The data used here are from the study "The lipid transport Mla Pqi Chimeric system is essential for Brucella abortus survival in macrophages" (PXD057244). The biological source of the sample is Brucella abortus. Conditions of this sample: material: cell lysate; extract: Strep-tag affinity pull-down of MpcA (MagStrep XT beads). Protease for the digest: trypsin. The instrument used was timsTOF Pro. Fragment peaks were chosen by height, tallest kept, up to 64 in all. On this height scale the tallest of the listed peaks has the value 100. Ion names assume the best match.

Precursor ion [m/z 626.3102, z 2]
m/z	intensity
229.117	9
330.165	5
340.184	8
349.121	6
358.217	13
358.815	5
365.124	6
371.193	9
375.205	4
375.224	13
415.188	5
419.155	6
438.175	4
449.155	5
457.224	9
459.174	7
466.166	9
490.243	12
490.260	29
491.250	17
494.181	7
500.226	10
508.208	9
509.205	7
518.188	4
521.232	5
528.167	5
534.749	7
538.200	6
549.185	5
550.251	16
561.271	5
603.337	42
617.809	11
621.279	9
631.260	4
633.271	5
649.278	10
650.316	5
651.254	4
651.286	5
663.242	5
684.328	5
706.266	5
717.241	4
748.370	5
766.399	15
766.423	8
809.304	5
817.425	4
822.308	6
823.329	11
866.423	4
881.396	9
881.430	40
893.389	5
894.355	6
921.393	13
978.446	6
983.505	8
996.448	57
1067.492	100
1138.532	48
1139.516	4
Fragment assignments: y3 +EVK at 375.224, y4 +D at 490.243, y5 +L at 603.337, y6 +Y at 766.399, y7 +D at 881.430, y8 +D at 996.448, y9 +A at 1067.492, y10 +A at 1138.532, b4 at 371.193, b6 +DY at 649.278, y8-18 at 978.446, b6-18 at 631.260, int(LD) at 229.117
Peptide: LAADDYLDEVK (firm, 99%)
Calculated mass: 1250.6030 Da | Precursor error: +2.2 ppm | Cleavages seen: 8 of 10 | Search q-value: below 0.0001 | Protein match: Saccharopine dehydrogenase family protein (BruAb1_0361, Q57F24) | Neutral mass: 1250.606 Da | Residues whose order the peaks leave open: E9-K11